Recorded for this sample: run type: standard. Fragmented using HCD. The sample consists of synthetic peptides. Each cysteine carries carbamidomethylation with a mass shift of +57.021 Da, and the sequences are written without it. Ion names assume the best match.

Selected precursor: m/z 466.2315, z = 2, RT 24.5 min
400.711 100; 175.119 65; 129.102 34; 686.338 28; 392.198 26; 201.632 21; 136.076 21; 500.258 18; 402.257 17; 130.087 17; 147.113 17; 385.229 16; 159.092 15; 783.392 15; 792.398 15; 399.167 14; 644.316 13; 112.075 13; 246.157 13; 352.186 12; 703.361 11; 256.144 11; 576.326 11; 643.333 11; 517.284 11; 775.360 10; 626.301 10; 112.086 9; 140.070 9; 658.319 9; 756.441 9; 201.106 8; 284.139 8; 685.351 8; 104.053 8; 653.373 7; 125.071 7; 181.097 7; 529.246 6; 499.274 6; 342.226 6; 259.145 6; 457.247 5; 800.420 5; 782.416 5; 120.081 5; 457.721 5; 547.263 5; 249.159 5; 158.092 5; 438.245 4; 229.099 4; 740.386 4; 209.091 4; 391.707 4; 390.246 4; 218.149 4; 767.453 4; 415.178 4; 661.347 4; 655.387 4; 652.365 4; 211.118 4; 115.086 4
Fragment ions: 175.12 y1 +R, 402.26 y3 +AR, 517.28 y4 +D, 259.15 y4^2+, 703.36 y5 +W, 352.19 y5^2+, 800.42 y6 +P, 400.71 y6^2+, 229.10 b2 +MP, 415.18 b3 +W, 158.09 y1-NH3, 385.23 y3-NH3, 499.27 y4-H2O, 500.26 y4-NH3, 685.35 y5-H2O, 686.34 y5-NH3, 783.39 y6-NH3, 391.71 y6-H2O^2+, 392.20 y6-NH3^2+, 201.11 a2, 457.72 p-NH3^2+, 256.14 internal PW-CO, 284.14 internal PW, 399.17 internal PWD, 626.30 internal PWDAR, 104.05 M immonium, 112.09 R-NH3 immonium, 159.09 W immonium
Best hit: MPWDARR 98%
Modified residues: none
Molecular formula: C40H62N14O10S
Theoretical neutral mass: 930.4494 Da